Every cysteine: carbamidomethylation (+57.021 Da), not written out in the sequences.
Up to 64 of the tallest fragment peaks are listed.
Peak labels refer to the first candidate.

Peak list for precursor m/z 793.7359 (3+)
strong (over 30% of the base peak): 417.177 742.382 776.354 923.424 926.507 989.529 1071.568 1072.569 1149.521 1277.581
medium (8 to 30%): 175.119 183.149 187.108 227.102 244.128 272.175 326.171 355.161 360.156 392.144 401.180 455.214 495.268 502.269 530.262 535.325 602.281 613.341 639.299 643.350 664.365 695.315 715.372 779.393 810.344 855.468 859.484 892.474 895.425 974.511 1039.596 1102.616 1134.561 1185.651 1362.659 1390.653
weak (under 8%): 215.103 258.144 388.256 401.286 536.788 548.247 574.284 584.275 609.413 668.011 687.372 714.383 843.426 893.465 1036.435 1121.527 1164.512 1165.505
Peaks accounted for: 388.256 = y3 +LQK; 535.325 = y4 +F; 664.365 = y5 +E; 779.393 = y6 +D; 892.474 = y7 +L; 989.529 = y8 +P; 495.268 = y8++; 1102.616 = y9 +L; 776.354 = b6; 923.424 = b7 +F; 1149.521 = b9 +PE; 1277.581 = b10 +Q; 639.299 = b10++; 1390.653 = b11 +L; 258.144 = y2-NH3; 895.425 = a7; 1121.527 = a9; 1362.659 = a11; 326.171 = internal PLD; 355.161 = internal PEQ; 392.144 = internal DEF; 455.214 = internal PLDE; 548.247 = internal DRFE; 602.281 = internal PLDEF
Sequence: IN[Deamidated]DRFEFPEQLPLDEFLQK
How sure: strong
Modifications: deamidation on N2; Elemental formula: C110H163N25O34; Precursor mass error: +2.7 ppm; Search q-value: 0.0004

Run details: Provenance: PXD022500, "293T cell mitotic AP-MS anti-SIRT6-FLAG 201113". Species: Homo sapiens. Recorded for this sample: strain: HEK293T; material: cells; treatment: paclitaxel (mitotic arrest); time: mitosis; medium: DMEM with 10% fetal bovine serum; extract: anti-FLAG immunoprecipitation, in-gel digest. Digest: trypsin. Spectra from Q Exactive HF, fragmentation method HCD.